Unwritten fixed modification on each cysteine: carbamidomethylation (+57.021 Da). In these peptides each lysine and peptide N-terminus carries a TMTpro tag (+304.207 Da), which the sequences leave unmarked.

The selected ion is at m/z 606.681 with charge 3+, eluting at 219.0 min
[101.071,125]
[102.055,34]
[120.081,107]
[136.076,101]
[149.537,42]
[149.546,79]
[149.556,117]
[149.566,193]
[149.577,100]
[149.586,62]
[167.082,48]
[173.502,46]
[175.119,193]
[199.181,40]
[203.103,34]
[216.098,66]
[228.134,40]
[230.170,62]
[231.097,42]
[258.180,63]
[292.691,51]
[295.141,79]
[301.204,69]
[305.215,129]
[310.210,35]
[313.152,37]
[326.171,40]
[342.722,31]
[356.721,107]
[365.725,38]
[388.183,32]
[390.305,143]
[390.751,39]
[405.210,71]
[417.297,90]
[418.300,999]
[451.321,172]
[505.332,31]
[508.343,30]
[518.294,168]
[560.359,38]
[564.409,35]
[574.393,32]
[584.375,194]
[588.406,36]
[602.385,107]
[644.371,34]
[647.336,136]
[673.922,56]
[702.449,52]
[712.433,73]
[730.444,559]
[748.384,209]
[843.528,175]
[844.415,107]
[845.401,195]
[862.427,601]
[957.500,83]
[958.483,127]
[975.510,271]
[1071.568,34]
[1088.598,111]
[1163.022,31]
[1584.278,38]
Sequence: IPSQLLNTELTER
Posterior probability: 99%
Other candidates: none
Modifications: only the fixed ones; Chemical formula: C73[13C]7H137N19[15N]2O26; Calculated monoisotopic mass: 1817.0219 Da; Backbone bonds with an ion: 10 of 12; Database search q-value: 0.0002; Protein: Peroxidasin homolog (Pxdn, Q3UQ28); Species: Mus musculus; Neutral mass: 1817.021 Da
Peaks accounted for:
101.07	immonium Q
102.06	immonium E
175.12	y(1)
203.10	int. TE-CO
216.10	int. SQ
228.13	int. LN
231.10	int. TE
295.14	int. PSQ-H2O
305.22	cleaved tag
313.15	int. PSQ
388.18	y(3)-NH3
390.31	a(1)
405.21	y(3)
418.30	b(1)
518.29	y(4)
574.39	a(3)
584.38	b(3)-H2O
602.39	b(3)
647.34	y(5)
702.45	a(4)
712.43	b(4)-H2O
730.44	b(4)
748.38	y(6)
843.53	b(5)
844.42	y(7)-H2O
845.40	y(7)-NH3
862.43	y(7)
957.50	y(8)-H2O
958.48	y(8)-NH3
975.51	y(8)
1071.57	y(9)-NH3
1088.60	y(9)

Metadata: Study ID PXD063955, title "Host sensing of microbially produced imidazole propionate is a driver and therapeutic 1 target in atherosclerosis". Species sampled: Mus musculus. Cleaved with trypsin. Measured on Orbitrap Fusion (HCD).